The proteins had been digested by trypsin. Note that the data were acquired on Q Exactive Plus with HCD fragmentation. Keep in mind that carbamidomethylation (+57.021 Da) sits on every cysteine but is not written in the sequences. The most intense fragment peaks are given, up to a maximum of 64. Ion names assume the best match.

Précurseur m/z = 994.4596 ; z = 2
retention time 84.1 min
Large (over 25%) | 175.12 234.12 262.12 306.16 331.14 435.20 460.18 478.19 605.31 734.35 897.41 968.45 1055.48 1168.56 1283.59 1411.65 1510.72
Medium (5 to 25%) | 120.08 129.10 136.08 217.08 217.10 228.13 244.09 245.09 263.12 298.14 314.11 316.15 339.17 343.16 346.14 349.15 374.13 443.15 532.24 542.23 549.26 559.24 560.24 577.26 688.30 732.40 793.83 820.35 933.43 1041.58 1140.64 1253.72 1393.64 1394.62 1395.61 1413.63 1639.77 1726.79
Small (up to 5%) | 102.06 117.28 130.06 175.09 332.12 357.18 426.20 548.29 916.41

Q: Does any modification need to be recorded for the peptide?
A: No, nothing to report.

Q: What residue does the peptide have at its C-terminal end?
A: Arginine, i.e. R.

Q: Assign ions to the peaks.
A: 102.06 E immonium, 120.08 F immonium, 136.08 Y immonium, 175.12 y1, 217.08 internal SE, 228.13 internal VQ, 234.12 a2, 244.09 internal QD, 245.09 b2-NH3, 262.12 b2, 298.14 internal SEV-H2O, 306.16 y2, 316.15 internal SEV, 331.14 b3-H2O, 332.12 b3-NH3, 339.17 internal EVQ-H2O, 343.16 internal VQD, 349.15 b3, 357.18 internal EVQ, 435.20 y3, 460.18 b4-H2O, 478.19 b4, 548.29 y4, 549.26 a5, 560.24 b5-NH3, 577.26 b5, 605.31 y5, 688.30 b6-NH3, 734.35 y6, 820.35 b7, 897.41 y7, 916.41 b8-NH3, 933.43 b8, 968.45 y8, 1055.48 y9, 1168.56 y10, 1283.59 y11, 1393.64 y12-H2O, 1394.62 y12-NH3, 1411.65 y12, 1510.72 y13, 1639.77 y14, 1726.79 y15

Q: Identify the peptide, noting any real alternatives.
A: NFSEVQDLSAYEGIEMR (confidence 0.99)

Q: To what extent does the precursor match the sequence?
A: The error is +2.7 ppm, given a calculated m/z of 994.4569.

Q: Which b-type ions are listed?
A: b2, b3, b4, b5, b7 and b8.